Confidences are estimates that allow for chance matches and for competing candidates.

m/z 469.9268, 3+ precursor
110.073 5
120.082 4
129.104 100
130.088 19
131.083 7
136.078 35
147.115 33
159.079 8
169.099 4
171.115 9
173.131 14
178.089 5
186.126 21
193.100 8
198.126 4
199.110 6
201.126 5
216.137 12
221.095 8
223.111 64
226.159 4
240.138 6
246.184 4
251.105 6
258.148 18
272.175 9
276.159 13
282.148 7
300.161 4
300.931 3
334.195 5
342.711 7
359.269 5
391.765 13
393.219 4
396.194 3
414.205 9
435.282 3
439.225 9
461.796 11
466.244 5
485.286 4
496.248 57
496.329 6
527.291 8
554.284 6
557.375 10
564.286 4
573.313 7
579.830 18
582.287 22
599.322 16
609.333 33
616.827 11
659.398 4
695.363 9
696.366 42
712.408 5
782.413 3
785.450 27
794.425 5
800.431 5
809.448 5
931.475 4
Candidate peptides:
1. GKPTTNLSIGYEK 0.95
2. GKEVANLSIGYEK 0.05
Another sequence also explains some of the peaks.
Modified residues: none
Formula: C62H102N16O21
Monoisotopic mass: 1406.7405 Da
Intensity explained: 59%
Cleavages seen: 8 of 12
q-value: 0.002
Identified fragments (first sequence): [(147.115, "y1 +K"), (276.159, "y2 +E"), (439.225, "y3 +Y"), (496.248, "y4 +G"), (609.333, "y5 +I"), (696.366, "y6 +S"), (809.448, "y7 +L"), (186.126, "b2 +GK"), (599.322, "b6"), (300.161, "b6^2"), (712.408, "b7 +L"), (129.104, "y1-18"), (130.088, "y1-17"), (258.148, "y2-18"), (169.099, "b2-17"), (782.413, "b8-17"), (171.115, "int IG"), (173.131, "int LS-28"), (193.100, "int GY-28"), (199.110, "int PT"), (201.126, "int LS"), (221.095, "int GY"), (226.159, "int KP"), (414.205, "int PTTN"), (527.291, "int PTTNL"), (136.078, "Y immonium")]

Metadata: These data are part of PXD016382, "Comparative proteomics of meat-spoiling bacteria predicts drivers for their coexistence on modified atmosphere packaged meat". The sample: material: bacterial cells; medium: meat simulation medium; time: exponential growth phase. Digestion: trypsin. The spectra come from Q Exactive HF-X, and fragmentation was by HCD.